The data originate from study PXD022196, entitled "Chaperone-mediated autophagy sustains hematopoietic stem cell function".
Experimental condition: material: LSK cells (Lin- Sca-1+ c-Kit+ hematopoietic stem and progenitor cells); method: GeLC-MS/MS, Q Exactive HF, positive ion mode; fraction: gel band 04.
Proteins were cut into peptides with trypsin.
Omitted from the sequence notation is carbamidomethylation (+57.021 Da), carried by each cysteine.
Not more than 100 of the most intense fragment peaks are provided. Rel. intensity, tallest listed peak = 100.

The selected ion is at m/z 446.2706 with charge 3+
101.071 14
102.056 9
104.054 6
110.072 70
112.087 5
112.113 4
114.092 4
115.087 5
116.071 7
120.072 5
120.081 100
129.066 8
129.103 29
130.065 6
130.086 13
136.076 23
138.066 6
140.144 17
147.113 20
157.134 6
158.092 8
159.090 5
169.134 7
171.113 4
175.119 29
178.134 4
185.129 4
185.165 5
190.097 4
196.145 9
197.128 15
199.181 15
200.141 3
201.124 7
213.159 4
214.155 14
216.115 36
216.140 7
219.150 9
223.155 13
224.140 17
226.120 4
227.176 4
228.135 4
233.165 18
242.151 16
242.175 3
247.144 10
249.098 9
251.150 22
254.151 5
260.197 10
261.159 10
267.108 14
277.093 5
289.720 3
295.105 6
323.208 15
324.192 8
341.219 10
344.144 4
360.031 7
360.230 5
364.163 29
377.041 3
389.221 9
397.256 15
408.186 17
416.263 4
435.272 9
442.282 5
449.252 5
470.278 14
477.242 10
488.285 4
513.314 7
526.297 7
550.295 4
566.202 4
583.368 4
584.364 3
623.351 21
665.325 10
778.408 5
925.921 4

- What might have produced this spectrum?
  QLVFLLPEHLK 99%

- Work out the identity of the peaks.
  y1: 147.113
y2: 260.197
y3: 397.256
y4: 526.297
y5: 623.351
b2: 242.151
b3: 341.219
b4: 488.285
y1-H2O: 129.103
y1-NH3: 130.086
y7-H2O 2+: 416.263
b2-H2O: 224.140
b3-H2O: 323.208
b3-NH3: 324.192
b4-H2O: 470.278
a1: 101.071
a2: 214.155
LVF internal: 360.230
PEH internal: 364.163
LPEH internal: 477.242
immonium E: 102.056
immonium H: 110.072
immonium F: 120.081